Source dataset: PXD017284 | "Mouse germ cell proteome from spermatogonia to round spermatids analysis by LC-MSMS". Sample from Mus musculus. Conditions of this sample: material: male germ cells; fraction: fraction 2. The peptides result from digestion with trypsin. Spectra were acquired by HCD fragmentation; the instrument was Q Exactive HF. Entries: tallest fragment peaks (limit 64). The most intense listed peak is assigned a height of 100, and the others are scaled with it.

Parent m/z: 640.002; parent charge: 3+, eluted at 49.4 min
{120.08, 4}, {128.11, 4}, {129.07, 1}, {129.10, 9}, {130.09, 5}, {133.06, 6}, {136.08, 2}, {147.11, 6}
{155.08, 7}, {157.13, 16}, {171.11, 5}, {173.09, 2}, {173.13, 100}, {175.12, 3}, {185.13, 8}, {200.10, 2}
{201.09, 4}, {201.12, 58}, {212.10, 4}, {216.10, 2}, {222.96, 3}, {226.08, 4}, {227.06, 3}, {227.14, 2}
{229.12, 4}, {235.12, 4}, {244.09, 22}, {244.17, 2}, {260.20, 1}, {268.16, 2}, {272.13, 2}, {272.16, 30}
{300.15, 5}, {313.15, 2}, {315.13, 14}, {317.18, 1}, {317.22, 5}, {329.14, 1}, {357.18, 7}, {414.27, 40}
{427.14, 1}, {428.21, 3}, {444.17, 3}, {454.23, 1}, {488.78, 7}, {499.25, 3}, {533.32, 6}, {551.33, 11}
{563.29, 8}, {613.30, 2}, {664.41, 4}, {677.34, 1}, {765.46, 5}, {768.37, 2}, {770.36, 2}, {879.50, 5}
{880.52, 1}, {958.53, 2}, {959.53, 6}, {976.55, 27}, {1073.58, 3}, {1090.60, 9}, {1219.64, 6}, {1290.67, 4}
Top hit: SLALDQAENPNTIHPGLK
ID confidence: 99%
Modifications: none | Molecular formula: C83H136N24O28 | Calculated monoisotopic mass: 1916.9956 Da | Cleavages seen: 14 of 17 | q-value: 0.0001
Assigned peaks:
- 147.11: y1
- 260.20: y2
- 317.22: y3
- 414.27: y4
- 551.33: y5
- 664.41: y6
- 765.46: y7
- 879.50: y8
- 976.55: y9
- 488.78: y9++
- 1090.60: y10
- 1219.64: y11
- 1290.67: y12
- 201.12: b2
- 272.16: b3
- 129.10: y1-H2O
- 130.09: y1-NH3
- 958.53: y9-H2O
- 959.53: y9-NH3
- 1073.58: y10-NH3
- 173.13: a2
- 244.17: a3
- 155.08: internal PG
- 157.13: internal LA-CO
- 171.11: internal GL
- 173.09: internal AE-CO
- 185.13: internal LA
- 200.10: internal QA
- 201.09: internal AE
- 212.10: internal NP
- 216.10: internal NT
- 229.12: internal LD
- 235.12: internal HP
- 244.09: internal DQ
- 268.16: internal PGL
- 300.15: internal ALD
- 313.15: internal PNT
- 315.13: internal DQA
- 329.14: internal QAE
- 357.18: internal LDQ
- 428.21: internal ALDQ
- 444.17: internal DQAE
- 563.29: internal PNTIH